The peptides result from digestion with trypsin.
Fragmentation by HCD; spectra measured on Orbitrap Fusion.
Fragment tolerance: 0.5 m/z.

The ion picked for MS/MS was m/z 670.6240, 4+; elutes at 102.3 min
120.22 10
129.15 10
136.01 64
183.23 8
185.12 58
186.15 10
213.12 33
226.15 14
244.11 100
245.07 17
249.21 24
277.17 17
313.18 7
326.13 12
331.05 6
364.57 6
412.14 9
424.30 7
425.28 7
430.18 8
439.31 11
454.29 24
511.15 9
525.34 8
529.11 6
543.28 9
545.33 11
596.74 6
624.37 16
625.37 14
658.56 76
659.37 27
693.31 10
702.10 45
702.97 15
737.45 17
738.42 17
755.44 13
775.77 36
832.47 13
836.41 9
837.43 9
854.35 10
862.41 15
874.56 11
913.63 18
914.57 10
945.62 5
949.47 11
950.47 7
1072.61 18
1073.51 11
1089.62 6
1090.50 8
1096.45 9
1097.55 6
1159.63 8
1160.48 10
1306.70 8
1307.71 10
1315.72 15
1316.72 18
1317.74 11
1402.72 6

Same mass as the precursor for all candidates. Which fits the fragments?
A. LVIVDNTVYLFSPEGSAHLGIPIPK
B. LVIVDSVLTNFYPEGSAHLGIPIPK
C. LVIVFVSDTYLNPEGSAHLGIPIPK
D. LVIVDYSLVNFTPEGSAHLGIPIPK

A (LVIVDNTVYLFSPEGSAHLGIPIPK). Matching b and y ions: 21 for A, 15 for B, 16 for C and 17 for D.

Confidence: confident
Ions assigned: 244.11 -> y2, 658.56 -> y13 2+, 136.01 -> imm Y, 185.12 -> a2, 702.10 -> y14 2+, 775.77 -> y15 2+, 213.12 -> b2, 454.29 -> y4, 913.63 -> y17 2+, 1072.61 -> y11-NH3, 738.42 -> b7-NH3, 737.45 -> y7, 624.37 -> y6, 1315.72 -> y13, 226.15 -> y2-H2O, 755.44 -> b7, 326.13 -> b3, 439.31 -> y13 3+, 1073.51 -> y11-NH3 isotope, 874.56 -> y8, 545.33 -> y11 2+, 693.31 -> y14-NH3 2+ or y14-H2O 2+, 129.15 -> y1-H2O, 854.35 -> b8, 837.43 -> b8-NH3, 836.41 -> b8-H2O, 313.18 -> y6 2+, 425.28 -> b4, 1089.62 -> y11, 1402.72 -> y14, 945.62 -> y9